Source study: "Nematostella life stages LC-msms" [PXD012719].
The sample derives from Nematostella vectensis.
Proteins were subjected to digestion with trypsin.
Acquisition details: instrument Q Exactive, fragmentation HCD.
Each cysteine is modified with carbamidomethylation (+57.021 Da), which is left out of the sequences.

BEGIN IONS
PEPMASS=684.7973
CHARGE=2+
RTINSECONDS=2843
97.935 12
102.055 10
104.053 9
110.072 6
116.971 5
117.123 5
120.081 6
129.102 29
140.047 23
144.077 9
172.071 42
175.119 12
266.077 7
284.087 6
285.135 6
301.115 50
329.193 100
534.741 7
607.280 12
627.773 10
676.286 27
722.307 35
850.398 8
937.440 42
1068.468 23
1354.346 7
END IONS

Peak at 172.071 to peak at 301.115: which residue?
Peak-to-peak difference 129.044; matches glutamate (E), residue mass 129.043.

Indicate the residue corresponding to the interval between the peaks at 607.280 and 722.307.
The peaks are 115.027 apart, matching aspartate (D) with residue mass 115.027.

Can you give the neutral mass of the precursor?
1367.580 Da, obtained as 2 × (m/z − 1.00728).

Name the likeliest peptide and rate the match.
  NGEMSKDYDGPR (prob. 99%)

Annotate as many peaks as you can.
175.119 y(1)
329.193 y(3)
607.280 y(5)
722.307 y(6)
850.398 y(7)
937.440 y(8)
1068.468 y(9)
534.741 y(9)++
627.773 y(11)++
172.071 b(2)
301.115 b(3)
284.087 b(3)-NH3
144.077 a(2)
676.286 parent-NH3++
102.055 imm(E)
104.053 imm(M)

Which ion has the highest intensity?
The peak at m/z 329.193 belongs to y(3), i.e. the last 3 residues (GPR), charge 1+.

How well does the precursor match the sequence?
The calculated m/z equals 684.7961; accordingly, the error equals +1.8 ppm.